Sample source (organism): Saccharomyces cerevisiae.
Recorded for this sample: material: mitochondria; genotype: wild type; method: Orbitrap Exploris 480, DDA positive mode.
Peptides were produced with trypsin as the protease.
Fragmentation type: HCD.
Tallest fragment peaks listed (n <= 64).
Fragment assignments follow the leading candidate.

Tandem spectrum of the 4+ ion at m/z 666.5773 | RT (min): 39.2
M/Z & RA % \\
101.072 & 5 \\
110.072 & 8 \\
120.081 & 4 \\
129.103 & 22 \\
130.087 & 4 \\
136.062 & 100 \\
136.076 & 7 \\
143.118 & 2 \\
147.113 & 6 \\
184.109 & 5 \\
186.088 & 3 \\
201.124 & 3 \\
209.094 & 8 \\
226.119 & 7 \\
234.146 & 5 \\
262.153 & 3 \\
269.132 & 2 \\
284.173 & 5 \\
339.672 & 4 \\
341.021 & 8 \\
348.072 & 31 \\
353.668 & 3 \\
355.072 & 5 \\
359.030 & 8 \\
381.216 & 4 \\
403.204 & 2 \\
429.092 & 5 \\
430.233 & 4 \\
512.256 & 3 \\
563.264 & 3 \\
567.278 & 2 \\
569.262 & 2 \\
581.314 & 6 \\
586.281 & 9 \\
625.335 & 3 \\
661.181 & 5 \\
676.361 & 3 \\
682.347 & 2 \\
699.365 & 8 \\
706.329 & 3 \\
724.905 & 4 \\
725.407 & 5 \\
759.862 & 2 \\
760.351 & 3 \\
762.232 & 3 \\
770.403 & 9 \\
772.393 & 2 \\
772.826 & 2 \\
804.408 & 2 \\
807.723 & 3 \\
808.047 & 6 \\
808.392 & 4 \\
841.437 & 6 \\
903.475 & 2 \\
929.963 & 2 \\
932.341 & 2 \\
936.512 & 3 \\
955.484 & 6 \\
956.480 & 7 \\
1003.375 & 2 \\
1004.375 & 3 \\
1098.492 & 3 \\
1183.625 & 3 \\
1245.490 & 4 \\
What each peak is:
Q immonium 101.072
H immonium 110.072
F immonium 120.081
y1-H2O 129.103
y1-NH3 130.087
Y immonium 136.076
y1 147.113
b2-NH3 226.119
y2 234.146
b7^3 269.132
b6^2 353.668
y3 381.216
b7^2 403.204
y4 512.256
b5 569.262
y5 625.335
b6 706.329
y20^3 807.723
y15^2 929.963
y9 1098.492
Best match: NKPNDHVLQVYEKDNEDIMFSK
Chance of being right: 90%
Modifications: none; Molecular formula: C116H179N31O39S; Calculated monoisotopic mass: 2662.2697 Da; Precursor mass error: +3.9 ppm; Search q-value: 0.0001; Protein's organism: Saccharomyces cerevisiae; Observed mass: 2662.280 Da